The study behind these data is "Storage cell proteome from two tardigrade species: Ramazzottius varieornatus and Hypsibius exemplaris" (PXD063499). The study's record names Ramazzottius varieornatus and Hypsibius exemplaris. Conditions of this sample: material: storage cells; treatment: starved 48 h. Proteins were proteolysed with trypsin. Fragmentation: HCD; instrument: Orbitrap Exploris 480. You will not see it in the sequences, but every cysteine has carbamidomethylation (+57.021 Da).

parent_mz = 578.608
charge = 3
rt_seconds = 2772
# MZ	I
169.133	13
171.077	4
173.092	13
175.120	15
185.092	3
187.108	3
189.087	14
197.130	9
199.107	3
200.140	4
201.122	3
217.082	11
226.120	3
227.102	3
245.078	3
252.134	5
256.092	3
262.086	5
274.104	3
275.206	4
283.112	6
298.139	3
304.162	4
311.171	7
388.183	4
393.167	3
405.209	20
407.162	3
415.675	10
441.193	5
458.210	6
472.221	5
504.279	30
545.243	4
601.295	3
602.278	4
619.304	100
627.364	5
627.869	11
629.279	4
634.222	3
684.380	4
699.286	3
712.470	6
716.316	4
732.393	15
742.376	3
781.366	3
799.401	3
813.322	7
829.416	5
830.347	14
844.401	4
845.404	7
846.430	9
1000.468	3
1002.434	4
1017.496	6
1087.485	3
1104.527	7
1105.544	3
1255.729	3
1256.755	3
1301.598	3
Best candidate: ATPVNM[Oxidation]SGNNIDVTER - 99%
Mods: oxidation on M6 | Elemental formula: C69H116N22O28S | Explained intensity: 61% | Bond coverage: 10 of 15 | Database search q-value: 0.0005 | Protein match: Hemerythrin-like domain-containing protein (RvY_17894-1, A0A1D1W3T9) | Organism: Ramazzottius varieornatus | Neutral mass: 1732.802 Da | Residues the ladder does not order: A1-T2, P3-M6, G8-N9
Matched peaks:
175.120  y1
304.162  y2
405.209  y3
504.279  y4
619.304  y5
732.393  y6
846.430  y7
1017.496  y9
1104.527  y10
781.366  y14^2+
173.092  b2
1002.434  b10
388.183  y3-NH3
601.295  y5-H2O
602.278  y5-NH3
829.416  y7-NH3
1000.468  y9-NH3
252.134  b3-H2O
169.133  internal PV-CO
197.130  internal PV
199.107  internal TP
201.122  internal VT
262.086  internal NM[Oxidation]
311.171  internal PVN
458.210  internal PVNM[Oxidation]
545.243  internal PVNM[Oxidation]S